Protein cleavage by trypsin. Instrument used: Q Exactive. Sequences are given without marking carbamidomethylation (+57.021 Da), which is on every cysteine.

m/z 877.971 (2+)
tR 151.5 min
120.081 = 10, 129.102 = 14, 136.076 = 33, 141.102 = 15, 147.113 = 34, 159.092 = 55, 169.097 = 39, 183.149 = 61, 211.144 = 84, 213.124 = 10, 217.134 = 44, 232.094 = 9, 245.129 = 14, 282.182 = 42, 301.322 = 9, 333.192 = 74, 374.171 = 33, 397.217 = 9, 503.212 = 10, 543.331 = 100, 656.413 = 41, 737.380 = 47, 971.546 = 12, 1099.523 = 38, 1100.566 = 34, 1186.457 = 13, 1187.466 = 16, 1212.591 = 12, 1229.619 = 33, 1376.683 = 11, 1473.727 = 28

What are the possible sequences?
1) LPAPFEESLDLPLWK (0.98)

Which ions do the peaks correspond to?
120.08 → F immonium
129.10 → y1-H2O
141.10 → internal PA-CO
147.11 → y1
159.09 → W immonium
169.10 → internal PA
183.15 → a2
211.14 → b2
217.13 → internal PF-CO
245.13 → internal PF
282.18 → b3
333.19 → y2
374.17 → internal PFE
503.21 → internal PFEE
543.33 → y4
656.41 → y5
737.38 → y12^2+
971.55 → y8
1099.52 → b10
1212.59 → b11
1229.62 → y10
1376.68 → y11

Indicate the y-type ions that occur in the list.
y1, y2, y4, y5, y8, y10, y11 and y12.